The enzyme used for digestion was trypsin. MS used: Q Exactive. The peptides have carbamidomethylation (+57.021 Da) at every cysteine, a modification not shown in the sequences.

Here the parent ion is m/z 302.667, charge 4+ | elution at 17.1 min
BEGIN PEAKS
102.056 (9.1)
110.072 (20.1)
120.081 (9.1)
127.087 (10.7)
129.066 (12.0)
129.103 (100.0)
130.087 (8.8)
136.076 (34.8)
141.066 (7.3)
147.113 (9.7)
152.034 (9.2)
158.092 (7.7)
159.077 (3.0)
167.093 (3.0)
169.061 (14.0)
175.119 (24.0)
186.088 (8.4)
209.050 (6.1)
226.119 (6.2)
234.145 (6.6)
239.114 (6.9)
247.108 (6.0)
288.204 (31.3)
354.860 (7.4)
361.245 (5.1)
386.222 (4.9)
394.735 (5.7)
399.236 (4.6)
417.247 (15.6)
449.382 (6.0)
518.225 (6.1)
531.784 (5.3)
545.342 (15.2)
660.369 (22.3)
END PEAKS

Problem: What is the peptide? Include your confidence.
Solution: AGQYKDKELR [99%]

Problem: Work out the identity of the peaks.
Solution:
  175.119 y1
  288.204 y2
  417.247 y3
  545.342 y4
  660.369 y5
  394.735 y6(2+)
  129.066 b2
  158.092 y1-NH3
  399.236 y3-H2O
  386.222 y6-NH3(2+)
  531.784 y8-NH3(2+)
  239.114 b3-H2O
  186.088 internal-GQ
  102.056 imm. E
  136.076 imm. Y

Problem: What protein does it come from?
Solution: Complement C3 (C3, A0A9L0RG95), residues 755 to 764.